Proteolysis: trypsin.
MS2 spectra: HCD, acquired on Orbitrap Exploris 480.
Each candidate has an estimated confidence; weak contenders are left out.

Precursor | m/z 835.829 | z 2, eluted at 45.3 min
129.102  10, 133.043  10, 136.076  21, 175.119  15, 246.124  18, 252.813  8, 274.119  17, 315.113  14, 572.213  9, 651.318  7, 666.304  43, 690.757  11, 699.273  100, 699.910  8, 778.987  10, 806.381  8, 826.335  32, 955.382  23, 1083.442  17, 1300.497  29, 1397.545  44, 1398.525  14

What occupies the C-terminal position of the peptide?
R, arginine.

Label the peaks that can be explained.
175.12 [y1 +R]; 666.30 [y5]; 826.34 [y6 +C[Carbamidomethyl]]; 955.38 [y7 +E]; 1083.44 [y8 +Q]; 1300.50 [y10 +GC[Carbamidomethyl]]; 1397.55 [y11 +P]; 699.27 [y11^2]; 274.12 [b2 +SW]; 690.76 [y11-NH3^2]; 246.12 [a2]; 315.11 [internal-PGC[Carbamidomethyl]]; 572.21 [internal-PGC[Carbamidomethyl]QE]; 133.04 [C(cam) immonium]; 136.08 [Y immonium]

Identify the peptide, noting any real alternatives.
SWPGC[Carbamidomethyl]QEC[Carbamidomethyl]PAC[Carbamidomethyl]YR (confidence 0.99)

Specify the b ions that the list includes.
b2.

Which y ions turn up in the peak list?
y1, y5, y6, y7, y8, y10 and y11.

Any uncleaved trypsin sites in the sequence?
Zero.

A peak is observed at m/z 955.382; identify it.
The ion y7 gives the peak at m/z 955.382; it corresponds to the last 7 residues (ECPACYR), charge 1+.